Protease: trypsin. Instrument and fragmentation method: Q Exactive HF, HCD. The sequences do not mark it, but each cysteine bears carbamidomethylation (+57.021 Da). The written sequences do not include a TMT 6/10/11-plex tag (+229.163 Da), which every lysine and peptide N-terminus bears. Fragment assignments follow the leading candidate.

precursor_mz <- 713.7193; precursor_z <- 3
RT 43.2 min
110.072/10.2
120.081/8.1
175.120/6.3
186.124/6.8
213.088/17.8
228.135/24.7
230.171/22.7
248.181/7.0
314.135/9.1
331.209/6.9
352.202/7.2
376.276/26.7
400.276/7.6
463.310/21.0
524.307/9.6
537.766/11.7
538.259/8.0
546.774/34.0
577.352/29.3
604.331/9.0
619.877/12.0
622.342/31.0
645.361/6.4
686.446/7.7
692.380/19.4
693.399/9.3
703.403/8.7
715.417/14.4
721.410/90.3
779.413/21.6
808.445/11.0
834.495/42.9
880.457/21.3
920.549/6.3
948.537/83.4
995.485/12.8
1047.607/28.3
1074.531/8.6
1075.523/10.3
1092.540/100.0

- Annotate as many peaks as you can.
  y8	1092.540
b5	721.410
b7	948.537
b6	834.495
y8++	546.774
b4	622.342
y3	577.352
b8	1047.607
y1	376.276
LN internal	228.135
cleaved tag	230.171
y5	779.413
y6	880.457
y2	463.310
y4	692.380
PD internal	213.088
y7	995.485
y8-H2O++	537.766
y8-NH3	1075.523
PDT internal	314.135
b4-H2O	604.331
b5-H2O	703.403
y8-H2O	1074.531
F immonium	120.081
y8-NH3++	538.259
a7	920.549

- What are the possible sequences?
  FSGTVLNVPDTSDNSK
Probability correct: 99%

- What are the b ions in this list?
  b4, b5, b6, b7 and b8.

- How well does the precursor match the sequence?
  +4.7 ppm, based on a calculated m/z of 713.7160.

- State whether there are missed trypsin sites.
  No missed cleavages.